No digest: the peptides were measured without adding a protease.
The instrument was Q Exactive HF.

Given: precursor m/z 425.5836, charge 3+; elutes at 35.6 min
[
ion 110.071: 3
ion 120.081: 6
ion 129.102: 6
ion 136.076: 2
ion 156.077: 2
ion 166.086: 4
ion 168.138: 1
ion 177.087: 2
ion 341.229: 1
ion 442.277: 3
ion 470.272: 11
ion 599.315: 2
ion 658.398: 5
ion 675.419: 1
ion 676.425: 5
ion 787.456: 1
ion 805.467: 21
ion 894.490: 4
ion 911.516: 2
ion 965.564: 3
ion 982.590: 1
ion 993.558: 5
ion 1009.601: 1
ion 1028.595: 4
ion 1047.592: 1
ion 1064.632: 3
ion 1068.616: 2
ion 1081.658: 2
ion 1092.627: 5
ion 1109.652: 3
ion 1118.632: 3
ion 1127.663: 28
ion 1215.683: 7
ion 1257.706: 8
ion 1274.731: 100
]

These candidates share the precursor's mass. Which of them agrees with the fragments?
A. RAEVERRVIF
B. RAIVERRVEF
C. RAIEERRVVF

Answer: C, RAIEERRVVF. Ion types: b and y; matched: 4 for A, 5 for B and 10 for C.

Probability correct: 99%
What each peak is: 120.081: F immonium; 166.086: y1; 341.229: b3; 442.277: a4; 470.272: b4; 599.315: b5; 676.425: y5; 787.456: y6-18; 805.467: y6; 894.490: b7-17; 911.516: b7; 993.558: b8-17; 1047.592: y8; 1081.658: a9; 1092.627: b9-17; 1109.652: b9; 1118.632: y9; 1274.731: precursor